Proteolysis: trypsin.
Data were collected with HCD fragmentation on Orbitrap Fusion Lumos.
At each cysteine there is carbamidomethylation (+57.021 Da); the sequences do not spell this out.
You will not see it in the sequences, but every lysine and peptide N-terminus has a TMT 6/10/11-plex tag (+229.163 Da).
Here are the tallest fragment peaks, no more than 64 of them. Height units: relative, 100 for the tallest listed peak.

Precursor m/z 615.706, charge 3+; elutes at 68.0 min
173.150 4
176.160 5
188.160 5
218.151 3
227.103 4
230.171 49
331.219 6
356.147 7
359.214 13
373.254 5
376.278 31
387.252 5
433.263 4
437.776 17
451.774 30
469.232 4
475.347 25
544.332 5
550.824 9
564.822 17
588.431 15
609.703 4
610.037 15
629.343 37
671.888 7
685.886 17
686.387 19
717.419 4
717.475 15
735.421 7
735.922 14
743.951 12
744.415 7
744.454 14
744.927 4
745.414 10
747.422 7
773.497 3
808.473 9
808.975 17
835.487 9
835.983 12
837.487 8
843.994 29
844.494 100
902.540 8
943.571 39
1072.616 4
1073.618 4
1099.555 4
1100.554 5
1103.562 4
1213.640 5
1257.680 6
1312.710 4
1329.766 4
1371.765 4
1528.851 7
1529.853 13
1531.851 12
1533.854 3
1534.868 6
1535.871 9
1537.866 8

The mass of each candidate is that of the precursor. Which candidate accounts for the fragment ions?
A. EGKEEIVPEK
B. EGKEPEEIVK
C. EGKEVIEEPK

B - EGKEPEEIVK. Matched b and y fragment ions: 10 for A, 17 for B and 11 for C.

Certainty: 99%
Peaks accounted for: 376.278 y1 +K; 475.347 y2 +V; 588.431 y3 +I; 717.475 y4 +E; 943.571 y6 +PE; 1072.616 y7 +E; 743.951 y9(2+) +GK; 359.214 b1 +E; 773.497 b3 +GK; 387.252 b3(2+); 902.540 b4 +E; 451.774 b4(2+); 564.822 b6(2+) +PE; 1257.680 b7 +E; 629.343 b7(2+); 685.886 b8(2+) +I; 735.421 b9(2+) +V; 331.219 a1; 609.703 p-H2O(3+); 610.037 p-NH3(3+); 356.147 int. EPE; 469.232 int. PEEI; 544.332 int. GKE; 230.171 cleaved tag; 686.387 b8(2+) iso1; 744.454 y9(2+) iso1; 1073.618 y7 iso1